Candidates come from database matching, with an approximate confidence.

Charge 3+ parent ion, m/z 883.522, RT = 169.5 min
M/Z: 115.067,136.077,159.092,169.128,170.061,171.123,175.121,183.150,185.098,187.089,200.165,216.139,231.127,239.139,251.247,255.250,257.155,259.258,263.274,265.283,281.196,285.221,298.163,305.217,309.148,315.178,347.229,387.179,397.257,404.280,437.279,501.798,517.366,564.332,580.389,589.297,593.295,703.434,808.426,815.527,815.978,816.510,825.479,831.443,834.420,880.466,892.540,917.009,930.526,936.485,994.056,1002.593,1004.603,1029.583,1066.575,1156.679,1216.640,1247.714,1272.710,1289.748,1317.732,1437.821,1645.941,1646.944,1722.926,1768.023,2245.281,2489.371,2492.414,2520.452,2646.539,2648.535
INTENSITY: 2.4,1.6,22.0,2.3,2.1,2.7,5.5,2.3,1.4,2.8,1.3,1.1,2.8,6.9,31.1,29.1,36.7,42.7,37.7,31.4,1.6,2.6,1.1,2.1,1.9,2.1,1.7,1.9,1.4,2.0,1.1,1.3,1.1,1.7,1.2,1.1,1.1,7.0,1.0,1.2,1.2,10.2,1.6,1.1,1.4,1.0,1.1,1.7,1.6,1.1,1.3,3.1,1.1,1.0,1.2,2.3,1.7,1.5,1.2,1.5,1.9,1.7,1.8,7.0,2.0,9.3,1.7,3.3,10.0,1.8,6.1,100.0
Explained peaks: {"y(1) +R": 175.121, "y(9)": 1289.748, "y(12) +PLF": 1646.944, "y(13)^2 +W": 917.009, "y(16)^2 +GEL": 1066.575, "y(17) +L": 2245.281, "b(1) +(tmtpro)-V": 404.280, "b(2) +L": 517.366, "b(4) +GE": 703.434, "b(5) +L": 816.510, "b(6) +W": 1002.593, "y(9)-17": 1272.710, "y(15)-17^2": 1029.583, "precursor": 2648.535, "Imm-W": 159.092}
Best candidate: (tmtpro)-VLGELWPLFGGQLTK(tmtpro)PER
P(correct): 90%
Could also be: nothing close
Mods: a TMTpro tag on the N-terminus and a TMTpro tag on K15 | Monoisotopic mass: 2647.5347 Da | Cleavages seen: 7 of 17 | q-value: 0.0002 | Order not fixed by the main ion series: G3-E4, P7-F9, G10-E17

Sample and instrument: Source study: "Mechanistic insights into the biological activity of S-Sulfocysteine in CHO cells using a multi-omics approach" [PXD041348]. Source species: Cricetulus griseus. Recorded for this sample: run type: fraction series; strain: CHO-K1 GS; material: cells; extract: tryptic peptides, high pH reversed-phase fraction; fraction: fraction 4. Digestion of the proteins employed trypsin. Mass spectrometer: timsTOF Pro.